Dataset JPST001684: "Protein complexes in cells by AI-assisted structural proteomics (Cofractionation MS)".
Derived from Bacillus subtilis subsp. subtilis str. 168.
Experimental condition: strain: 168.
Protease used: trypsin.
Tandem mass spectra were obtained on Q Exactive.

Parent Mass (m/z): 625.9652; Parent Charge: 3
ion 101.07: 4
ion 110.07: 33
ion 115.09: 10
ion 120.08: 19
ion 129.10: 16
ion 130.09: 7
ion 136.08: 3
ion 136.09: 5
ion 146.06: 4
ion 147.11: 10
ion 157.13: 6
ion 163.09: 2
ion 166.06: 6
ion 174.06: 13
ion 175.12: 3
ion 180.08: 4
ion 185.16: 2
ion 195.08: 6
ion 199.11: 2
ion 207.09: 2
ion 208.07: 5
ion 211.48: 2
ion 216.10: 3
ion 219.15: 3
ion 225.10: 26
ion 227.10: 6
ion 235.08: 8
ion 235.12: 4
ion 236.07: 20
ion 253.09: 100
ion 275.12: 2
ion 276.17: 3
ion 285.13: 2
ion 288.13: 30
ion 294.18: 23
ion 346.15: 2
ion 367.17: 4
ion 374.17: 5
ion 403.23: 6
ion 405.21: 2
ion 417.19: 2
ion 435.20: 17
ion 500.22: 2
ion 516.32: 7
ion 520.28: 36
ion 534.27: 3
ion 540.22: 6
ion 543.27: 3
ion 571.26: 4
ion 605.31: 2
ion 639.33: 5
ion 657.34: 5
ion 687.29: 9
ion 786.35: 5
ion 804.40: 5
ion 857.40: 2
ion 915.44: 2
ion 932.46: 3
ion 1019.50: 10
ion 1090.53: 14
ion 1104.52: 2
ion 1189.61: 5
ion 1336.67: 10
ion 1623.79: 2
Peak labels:
- b2, 253.09
- y4, 520.28
- imm H, 110.07
- int. PW[Trp->Kynurenin], 288.13
- a2, 225.10
- y2, 294.18
- imm F, 120.08
- int. PW[Trp->Kynurenin]F, 435.20
- y1-H2O, 129.10
- y9, 1090.53
- y1, 147.11
- y11, 1336.67
- y8, 1019.50
- b5, 687.29
- b2-H2O, 235.08
- y1-NH3, 130.09
- int. PE, 227.10
- b4, 540.22
- b6, 786.35
- y6, 804.40
- y5, 657.34
- int. PEF, 374.17
- y5-H2O, 639.33
- y10, 1189.61
- imm Q, 101.07
- int. HP, 235.12
- int. PW[Trp->Kynurenin]FV, 534.27
- y2-H2O, 276.17
- int. SQ, 216.10
- y7, 932.46
- y7-NH3, 915.44
- b7, 857.40
- int. SQFH, 500.22
- int. PW[Trp->Kynurenin]FVA, 605.31
- y13, 1623.79
- y3-H2O, 405.21
- int. PE-CO, 199.11
- int. FH, 285.13
Sequence: DHPW[Trp->Kynurenin]FVASQFHPEFK
ID confidence: 90%
Chemical formula: C90H118N22O23 | Calculated mass: 1874.8740 Da | Mass error: -0.1 ppm | Explained intensity: 78% | Bonds covered: 11 of 14 | Protein's organism: Bacillus subtilis | Residues whose order the peaks leave open: D1-H2, P3-W4, P12-E13